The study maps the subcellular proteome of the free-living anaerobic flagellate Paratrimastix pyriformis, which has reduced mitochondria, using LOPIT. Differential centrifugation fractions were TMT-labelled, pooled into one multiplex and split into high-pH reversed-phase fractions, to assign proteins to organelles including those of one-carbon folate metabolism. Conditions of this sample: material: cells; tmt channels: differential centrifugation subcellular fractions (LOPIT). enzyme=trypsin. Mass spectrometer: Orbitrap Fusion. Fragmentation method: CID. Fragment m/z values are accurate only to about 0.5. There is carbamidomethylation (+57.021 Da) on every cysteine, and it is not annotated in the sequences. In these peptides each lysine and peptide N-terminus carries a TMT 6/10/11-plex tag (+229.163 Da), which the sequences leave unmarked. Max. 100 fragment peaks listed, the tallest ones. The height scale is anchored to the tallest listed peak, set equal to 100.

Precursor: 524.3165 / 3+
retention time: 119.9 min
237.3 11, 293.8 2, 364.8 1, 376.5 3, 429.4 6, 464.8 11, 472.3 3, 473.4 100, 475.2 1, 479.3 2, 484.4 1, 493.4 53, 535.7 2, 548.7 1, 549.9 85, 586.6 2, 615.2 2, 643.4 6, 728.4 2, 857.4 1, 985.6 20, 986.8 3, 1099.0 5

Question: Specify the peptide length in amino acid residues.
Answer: A total of 11 residues.

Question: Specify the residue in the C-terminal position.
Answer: Lysine (K)

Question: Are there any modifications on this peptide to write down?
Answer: The answer is no.

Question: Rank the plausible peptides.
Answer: GWAALEAGLPK
Assignment confidence: 99%

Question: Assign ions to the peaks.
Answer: 237.3 -> y2++ or b2++, 376.5 -> y1, 429.4 -> b6++, 464.8 -> b7++, 473.4 -> y2 or b2, 493.4 -> b8++, 549.9 -> y9++ or b9++, 586.6 -> y3, 615.2 -> b4, 728.4 -> b5, 985.6 -> b8, 986.8 -> b8 iso1

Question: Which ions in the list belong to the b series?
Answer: b4, b5, b6, b7 and b8.

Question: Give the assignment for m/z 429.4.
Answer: The signal at m/z 429.4 is annotated b6++: the first 6 residues (GWAALE), charge 2+.